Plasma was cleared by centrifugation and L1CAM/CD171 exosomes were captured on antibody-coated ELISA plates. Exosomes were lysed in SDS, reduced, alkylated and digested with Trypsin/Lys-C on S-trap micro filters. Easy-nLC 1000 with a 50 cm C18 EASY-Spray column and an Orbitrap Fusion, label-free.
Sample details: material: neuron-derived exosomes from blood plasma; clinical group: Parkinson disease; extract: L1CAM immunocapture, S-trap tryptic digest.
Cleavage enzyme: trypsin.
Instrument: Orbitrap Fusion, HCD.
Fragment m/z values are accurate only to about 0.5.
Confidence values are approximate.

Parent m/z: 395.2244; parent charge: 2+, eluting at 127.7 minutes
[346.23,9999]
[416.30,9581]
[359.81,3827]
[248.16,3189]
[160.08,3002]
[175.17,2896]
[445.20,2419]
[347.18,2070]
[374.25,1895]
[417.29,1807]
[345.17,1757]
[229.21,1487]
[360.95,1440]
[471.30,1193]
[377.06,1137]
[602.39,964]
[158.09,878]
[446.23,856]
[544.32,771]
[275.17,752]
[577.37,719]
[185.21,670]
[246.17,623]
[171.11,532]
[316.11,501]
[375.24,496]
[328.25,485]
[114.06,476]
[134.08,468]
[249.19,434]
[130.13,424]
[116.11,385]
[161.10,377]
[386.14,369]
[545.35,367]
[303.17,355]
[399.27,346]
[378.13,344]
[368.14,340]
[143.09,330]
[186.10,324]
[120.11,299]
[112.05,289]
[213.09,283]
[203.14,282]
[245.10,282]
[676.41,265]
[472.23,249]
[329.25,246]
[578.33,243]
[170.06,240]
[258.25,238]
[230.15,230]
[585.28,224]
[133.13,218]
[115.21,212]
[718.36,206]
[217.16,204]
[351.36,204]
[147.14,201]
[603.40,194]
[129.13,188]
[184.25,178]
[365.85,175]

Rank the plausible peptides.
ALC[+57.0215]AKAR, very strong

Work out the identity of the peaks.
158.09 -> y1-NH3+, 175.17 -> y1+, 185.21 -> b2+, 229.21 -> y2-NH3+, 246.17 -> y2+, 345.17 -> b3+, 359.81 -> y6++, 374.25 -> y3+, 375.24 -> y3+ iso1, 416.30 -> b4+, 417.29 -> b4+ iso1, 445.20 -> y4+, 446.23 -> y4+ iso1, 544.32 -> b5+, 545.35 -> b5+ iso1, 718.36 -> y6+

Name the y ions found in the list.
y1, y2, y3, y4 and y6.

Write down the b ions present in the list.
b2, b3, b4 and b5.